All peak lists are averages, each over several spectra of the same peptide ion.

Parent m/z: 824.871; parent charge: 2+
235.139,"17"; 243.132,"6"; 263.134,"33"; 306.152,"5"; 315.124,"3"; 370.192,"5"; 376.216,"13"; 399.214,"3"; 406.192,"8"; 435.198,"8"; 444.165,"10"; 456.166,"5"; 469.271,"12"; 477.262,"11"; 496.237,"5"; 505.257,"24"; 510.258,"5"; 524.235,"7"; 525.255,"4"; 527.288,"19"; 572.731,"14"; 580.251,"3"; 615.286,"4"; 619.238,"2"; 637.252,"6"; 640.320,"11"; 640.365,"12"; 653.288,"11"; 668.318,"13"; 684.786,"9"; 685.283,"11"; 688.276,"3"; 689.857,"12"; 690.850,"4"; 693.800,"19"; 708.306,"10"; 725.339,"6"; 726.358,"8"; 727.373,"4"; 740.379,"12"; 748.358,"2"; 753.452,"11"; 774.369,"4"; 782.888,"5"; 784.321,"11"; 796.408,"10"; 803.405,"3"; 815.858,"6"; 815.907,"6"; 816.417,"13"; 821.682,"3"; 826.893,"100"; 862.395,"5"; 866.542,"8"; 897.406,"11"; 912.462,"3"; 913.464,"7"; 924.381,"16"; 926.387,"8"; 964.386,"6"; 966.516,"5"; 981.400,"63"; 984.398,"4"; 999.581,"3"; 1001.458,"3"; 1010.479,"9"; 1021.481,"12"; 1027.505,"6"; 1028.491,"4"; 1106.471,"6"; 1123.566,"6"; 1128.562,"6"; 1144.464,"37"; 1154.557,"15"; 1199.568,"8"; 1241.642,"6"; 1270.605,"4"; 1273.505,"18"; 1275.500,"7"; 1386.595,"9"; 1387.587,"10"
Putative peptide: YVLEYGTDC(cam)LEMR (confident)
Mods: carbamidomethylation on C9; Formula: C71H109N17O24S2; Calculated monoisotopic mass: 1647.7273 Da; Stretches of unproven order: Y1-V2, T7-D8, C9-L10, M12-R13
What each peak is: 235.139 -> a2, 243.132 -> internal LE, 263.134 -> b2, 306.152 -> y2, 376.216 -> b3, 406.192 -> internal LEY, 435.198 -> y3, 477.262 -> a4, 505.257 -> b4, 572.731 -> y9++, 637.252 -> y10++, 640.320 -> a5, 668.318 -> b5, 684.786 -> y11-H2O++, 685.283 -> y11-NH3++, 693.800 -> y11++, 708.306 -> y5, 725.339 -> b6, 815.858 -> p-H2O++, 924.381 -> y7, 964.386 -> y8-NH3, 981.400 -> y8, 1144.464 -> y9, 1273.505 -> y10, 1386.595 -> y11, 1387.587 -> y11 13C

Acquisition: This sample is of Zea mays origin. MS/MS fragmentation: CID.